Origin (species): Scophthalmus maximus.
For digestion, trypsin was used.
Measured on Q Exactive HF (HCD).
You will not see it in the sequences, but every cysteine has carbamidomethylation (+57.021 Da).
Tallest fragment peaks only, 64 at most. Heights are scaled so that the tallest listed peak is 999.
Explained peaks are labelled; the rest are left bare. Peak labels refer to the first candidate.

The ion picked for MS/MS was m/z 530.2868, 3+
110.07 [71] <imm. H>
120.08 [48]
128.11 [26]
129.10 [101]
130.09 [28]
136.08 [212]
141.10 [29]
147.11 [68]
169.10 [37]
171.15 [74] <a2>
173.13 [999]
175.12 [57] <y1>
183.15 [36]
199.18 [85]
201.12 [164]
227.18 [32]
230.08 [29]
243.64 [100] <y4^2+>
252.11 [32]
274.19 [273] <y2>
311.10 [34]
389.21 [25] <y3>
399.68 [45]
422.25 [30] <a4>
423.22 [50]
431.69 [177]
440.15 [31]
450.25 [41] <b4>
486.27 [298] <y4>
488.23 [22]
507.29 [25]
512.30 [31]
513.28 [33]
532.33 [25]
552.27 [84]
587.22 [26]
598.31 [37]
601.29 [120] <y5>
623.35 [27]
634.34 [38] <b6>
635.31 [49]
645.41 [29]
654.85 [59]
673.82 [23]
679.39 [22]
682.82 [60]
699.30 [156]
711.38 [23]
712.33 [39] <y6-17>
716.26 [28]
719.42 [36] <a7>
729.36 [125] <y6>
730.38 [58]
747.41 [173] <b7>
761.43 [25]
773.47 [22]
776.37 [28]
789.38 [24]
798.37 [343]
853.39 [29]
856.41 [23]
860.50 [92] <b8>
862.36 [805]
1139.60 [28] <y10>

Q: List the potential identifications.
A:
1) VVNHPSLLQDPDVR: 99%

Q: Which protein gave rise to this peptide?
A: Sorting nexin-1 (F2P81_006475, A0A6A4T374), residues 533 to 546 (shared; other genes: 2).

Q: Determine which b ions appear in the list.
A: b4, b6, b7 and b8.

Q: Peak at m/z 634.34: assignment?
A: The peak at m/z 634.34 is the ion b6, which here means the first 6 residues (VVNHPS), charge 1+.